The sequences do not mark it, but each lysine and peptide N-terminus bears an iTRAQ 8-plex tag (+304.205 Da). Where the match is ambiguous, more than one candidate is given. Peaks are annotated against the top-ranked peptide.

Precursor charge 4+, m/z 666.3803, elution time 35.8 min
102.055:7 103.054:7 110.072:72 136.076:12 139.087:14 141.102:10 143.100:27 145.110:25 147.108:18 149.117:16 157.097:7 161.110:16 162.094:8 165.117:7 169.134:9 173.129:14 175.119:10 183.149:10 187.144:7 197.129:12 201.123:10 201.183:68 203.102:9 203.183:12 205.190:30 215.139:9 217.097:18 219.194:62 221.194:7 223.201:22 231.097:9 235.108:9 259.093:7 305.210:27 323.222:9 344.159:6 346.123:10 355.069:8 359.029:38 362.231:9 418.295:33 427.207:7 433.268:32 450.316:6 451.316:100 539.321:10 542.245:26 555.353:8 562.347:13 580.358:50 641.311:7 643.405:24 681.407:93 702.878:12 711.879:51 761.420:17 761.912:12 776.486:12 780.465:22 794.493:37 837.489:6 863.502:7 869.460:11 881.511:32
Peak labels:
* 451.316 = y1
* 681.407 = y3
* 110.072 = immonium H
* 711.879 = b11++
* 580.358 = y2
* 794.493 = y4
* 881.511 = b6
* 433.268 = b2
* 305.210 = cleaved tag
* 542.245 = int. PVTED
* 643.405 = b4
* 780.465 = b5
* 217.097 = int. FS-H2O
* 761.420 = b12++
* 173.129 = int. VT-CO
* 562.347 = y2-H2O
* 776.486 = y4-H2O
* 702.878 = b11-H2O++
* 197.129 = int. PV
* 869.460 = b14-H2O++
* 539.321 = b8++
* 346.123 = int. TED
* 201.123 = int. VT
* 203.102 = int. TE-CO
* 235.108 = int. FS
* 215.139 = int. LT
* 362.231 = b1
* 169.134 = int. PV-CO
* 231.097 = int. TE
* 641.311 = int. PVTEDV
* 187.144 = int. LT-CO
* 102.055 = immonium E
* 863.502 = b6-H2O
What it could be:
#1 GAPLHTPVTEDVFSILTEK - 99%
PTMs: only the fixed ones
Calculated monoisotopic mass: 2661.4839 Da
Explained intensity: 60%
Backbone bonds with an ion: 12 of 18
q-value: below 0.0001
Residues the ladder does not order: P3-L4, P7-V8, T9-D11, F13-I15

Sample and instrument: Species: Acanthochromis polyacanthus. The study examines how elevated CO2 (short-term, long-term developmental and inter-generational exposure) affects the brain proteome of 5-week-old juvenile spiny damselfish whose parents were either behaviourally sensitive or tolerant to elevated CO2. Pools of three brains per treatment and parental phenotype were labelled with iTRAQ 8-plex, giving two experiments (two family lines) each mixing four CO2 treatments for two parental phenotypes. Digestion was done with trypsin. The mass spectrometer used for acquisition was Q Exactive HF.